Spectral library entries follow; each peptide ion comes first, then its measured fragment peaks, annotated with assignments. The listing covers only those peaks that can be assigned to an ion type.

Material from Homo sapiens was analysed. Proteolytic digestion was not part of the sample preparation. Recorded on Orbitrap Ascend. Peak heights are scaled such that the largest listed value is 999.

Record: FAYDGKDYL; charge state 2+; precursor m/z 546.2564
120.081	932	imm F
132.102	47	y1
136.076	287	imm Y
186.124	87	internal GK
191.118	671	a2
219.113	229	b2
251.103	45	internal YD-CO
279.098	53	internal YD
295.166	13	y2
301.151	64	internal DGK
336.119	18	internal YDG
350.135	12	internal AYD
382.177	15	b3
416.178	64	internal DGKD
428.194	14	y7-H2O++
464.214	95	internal YDGK
497.202	15	b4
538.286	25	y4
577.298	12	y5-H2O
595.309	271	y5
682.321	13	b6
692.325	32	y6-H2O
710.336	329	y6
779.336	15	b7-H2O
797.345	60	b7
855.389	101	y7-H2O
873.400	999	y7
926.426	21	y8-H2O
932.416	50	a8
944.437	305	y8
960.412	97	b8
Confidence: secure

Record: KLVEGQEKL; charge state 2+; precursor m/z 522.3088
224.175	14	b2-H2O
225.160	12	b2-NH3
242.186	23	b2
260.197	34	y2
297.119	11	internal EGQ-H2O
315.129	16	internal EGQ
323.243	17	b3-H2O
341.255	27	b3
470.296	16	b4
513.303	16	parent-H2O++
574.320	51	y5
655.378	25	b6
703.363	67	y6
767.394	33	b7-NH3
784.421	118	b7
802.431	197	y7
912.511	21	b8
915.514	152	y8
1043.605	999	parent
Confidence: secure